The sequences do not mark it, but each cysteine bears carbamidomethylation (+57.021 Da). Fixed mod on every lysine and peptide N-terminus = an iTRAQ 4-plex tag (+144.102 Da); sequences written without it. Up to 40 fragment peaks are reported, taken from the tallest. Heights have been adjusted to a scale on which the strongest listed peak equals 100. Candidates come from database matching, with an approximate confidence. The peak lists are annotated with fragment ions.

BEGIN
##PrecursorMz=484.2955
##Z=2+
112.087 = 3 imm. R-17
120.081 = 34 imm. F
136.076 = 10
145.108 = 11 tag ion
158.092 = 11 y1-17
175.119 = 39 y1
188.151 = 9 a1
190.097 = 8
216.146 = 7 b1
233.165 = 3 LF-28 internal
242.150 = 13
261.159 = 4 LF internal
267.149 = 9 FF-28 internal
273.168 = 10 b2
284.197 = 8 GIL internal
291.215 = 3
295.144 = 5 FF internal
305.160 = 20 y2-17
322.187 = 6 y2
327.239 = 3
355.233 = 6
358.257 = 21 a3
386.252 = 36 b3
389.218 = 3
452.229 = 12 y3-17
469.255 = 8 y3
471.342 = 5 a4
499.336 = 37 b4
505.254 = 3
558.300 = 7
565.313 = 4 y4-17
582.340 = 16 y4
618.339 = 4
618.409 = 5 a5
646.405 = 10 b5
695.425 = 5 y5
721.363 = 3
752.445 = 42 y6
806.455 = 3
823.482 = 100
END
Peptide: AGILFFR
Probability correct: 0.99
Other contenders: -
Explained intensity: 70%
Bond coverage: 6 of 6
Source protein: EF-hand calcium-binding domain-containing protein 5 (Efcab5, A0JP43)
Location: 1226-1232
Organism: Mus musculus
Measured neutral mass: 966.576 Da
Residues the ladder does not order: none

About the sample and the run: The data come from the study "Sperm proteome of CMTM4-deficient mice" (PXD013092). organism=Mus musculus. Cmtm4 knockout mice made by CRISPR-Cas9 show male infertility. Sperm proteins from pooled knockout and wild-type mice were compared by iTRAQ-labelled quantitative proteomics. Conditions of this sample: material: sperm; itraq mix: Cmtm4 knockout and wild type. Protein cleavage by trypsin. Instrument of acquisition: Q Exactive.